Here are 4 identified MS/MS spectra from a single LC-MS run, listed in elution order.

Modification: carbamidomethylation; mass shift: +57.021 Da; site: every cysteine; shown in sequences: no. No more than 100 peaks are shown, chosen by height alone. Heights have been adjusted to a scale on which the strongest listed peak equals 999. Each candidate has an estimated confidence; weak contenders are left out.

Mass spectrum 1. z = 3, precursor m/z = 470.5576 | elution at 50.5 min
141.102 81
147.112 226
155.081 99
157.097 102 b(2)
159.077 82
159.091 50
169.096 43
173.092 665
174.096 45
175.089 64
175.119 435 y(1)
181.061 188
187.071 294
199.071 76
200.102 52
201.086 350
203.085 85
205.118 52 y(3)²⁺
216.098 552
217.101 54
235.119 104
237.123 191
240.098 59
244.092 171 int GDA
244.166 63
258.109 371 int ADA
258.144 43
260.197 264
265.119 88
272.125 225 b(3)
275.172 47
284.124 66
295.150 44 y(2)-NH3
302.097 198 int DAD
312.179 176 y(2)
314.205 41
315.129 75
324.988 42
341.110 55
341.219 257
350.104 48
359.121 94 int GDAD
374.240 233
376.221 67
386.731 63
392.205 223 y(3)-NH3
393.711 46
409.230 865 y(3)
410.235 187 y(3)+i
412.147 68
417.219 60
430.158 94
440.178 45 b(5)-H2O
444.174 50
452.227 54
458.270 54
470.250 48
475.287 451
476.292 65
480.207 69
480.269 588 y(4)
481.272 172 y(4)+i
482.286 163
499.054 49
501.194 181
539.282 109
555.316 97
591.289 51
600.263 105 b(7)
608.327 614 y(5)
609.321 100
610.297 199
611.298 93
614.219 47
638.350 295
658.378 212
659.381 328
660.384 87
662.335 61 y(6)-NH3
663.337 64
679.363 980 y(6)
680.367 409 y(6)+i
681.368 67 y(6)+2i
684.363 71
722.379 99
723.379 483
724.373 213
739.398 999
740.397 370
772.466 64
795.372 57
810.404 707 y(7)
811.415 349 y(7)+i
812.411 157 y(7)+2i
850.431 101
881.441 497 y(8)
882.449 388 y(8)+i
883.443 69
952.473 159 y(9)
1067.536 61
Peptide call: VGDADAAMAQAPHR
Confidence: near certain, 99%

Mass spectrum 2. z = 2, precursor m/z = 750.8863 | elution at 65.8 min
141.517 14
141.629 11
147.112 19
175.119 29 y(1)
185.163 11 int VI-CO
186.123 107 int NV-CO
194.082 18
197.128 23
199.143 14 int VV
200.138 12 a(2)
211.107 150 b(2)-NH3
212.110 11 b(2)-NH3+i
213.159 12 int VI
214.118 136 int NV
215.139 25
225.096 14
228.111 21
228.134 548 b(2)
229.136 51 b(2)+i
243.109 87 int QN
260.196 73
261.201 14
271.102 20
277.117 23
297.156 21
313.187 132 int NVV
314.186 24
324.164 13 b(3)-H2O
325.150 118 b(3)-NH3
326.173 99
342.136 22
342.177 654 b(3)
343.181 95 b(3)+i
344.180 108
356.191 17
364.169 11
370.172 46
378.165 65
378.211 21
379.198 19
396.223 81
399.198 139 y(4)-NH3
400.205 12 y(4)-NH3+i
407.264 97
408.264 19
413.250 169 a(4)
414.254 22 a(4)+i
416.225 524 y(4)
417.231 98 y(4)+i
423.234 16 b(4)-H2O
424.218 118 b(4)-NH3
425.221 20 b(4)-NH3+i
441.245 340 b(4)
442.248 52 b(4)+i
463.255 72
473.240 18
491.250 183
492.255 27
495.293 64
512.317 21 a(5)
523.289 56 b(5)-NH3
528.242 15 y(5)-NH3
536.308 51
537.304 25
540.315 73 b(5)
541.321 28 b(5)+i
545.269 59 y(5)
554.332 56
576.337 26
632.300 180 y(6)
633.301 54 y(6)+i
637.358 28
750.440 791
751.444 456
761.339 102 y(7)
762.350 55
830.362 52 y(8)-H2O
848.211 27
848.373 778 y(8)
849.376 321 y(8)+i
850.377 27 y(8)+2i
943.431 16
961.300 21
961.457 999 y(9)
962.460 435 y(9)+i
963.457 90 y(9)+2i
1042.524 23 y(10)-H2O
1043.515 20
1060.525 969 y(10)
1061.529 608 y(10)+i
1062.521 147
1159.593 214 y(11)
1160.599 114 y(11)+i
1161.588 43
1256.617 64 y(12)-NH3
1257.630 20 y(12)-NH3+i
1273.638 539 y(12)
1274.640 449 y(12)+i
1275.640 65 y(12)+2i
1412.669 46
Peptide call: VQNVVISESEPGSR
Confidence: near certain, 99%

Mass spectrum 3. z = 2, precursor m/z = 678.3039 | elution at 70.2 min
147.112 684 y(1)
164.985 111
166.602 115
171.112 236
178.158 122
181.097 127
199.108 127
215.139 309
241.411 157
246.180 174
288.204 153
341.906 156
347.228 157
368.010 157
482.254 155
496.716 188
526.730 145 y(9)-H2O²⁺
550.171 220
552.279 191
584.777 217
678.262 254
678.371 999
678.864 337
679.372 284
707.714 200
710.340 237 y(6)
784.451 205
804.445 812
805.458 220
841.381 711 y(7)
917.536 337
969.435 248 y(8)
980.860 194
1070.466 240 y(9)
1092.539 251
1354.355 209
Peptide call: MGPTQMTDSM(+15.99)IK
Confidence: very likely, 85%
Lower-ranked matches: anything else [long shot, 15%]

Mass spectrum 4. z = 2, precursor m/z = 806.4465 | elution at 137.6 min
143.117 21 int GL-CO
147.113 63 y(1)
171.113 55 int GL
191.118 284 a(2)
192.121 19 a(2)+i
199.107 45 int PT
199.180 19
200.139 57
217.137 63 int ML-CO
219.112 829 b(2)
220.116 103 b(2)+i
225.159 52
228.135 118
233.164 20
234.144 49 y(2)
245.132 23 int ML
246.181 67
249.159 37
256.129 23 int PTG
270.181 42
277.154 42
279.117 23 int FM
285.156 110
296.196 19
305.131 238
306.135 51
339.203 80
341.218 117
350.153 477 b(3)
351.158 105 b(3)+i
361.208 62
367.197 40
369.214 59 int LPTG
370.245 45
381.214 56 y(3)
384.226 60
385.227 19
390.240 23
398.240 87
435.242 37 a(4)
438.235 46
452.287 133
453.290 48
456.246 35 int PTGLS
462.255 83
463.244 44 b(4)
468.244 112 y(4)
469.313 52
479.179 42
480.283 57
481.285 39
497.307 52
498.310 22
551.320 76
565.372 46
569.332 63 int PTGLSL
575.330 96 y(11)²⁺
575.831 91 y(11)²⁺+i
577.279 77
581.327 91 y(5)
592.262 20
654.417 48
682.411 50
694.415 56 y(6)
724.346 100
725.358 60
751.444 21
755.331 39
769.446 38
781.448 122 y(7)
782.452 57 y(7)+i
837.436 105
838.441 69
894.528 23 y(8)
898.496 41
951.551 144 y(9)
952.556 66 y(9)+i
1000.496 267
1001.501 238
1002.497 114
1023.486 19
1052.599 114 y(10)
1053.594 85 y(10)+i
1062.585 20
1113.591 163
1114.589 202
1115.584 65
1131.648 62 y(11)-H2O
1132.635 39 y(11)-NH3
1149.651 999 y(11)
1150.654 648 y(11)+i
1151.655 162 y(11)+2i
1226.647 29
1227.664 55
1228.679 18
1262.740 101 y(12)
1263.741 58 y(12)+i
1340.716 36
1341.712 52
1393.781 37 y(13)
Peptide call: AFMLPTGLSLLSFSK
Confidence: near certain, 99%
Likely interfering peptide: VGLNLIYLFDTDVK, 2+, precursor 805.45. Ions: 246.181 y(2); 270.181 b(3); 361.208 y(3); 384.226 b(4); 462.255 y(4); 497.307 b(5); 577.279 y(5); 724.346 y(6); 837.436 y(7); 1000.496 y(8); 1340.716 y(11)

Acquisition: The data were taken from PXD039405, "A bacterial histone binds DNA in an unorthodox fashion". The sample was digested using trypsin. Spectra were acquired by HCD fragmentation.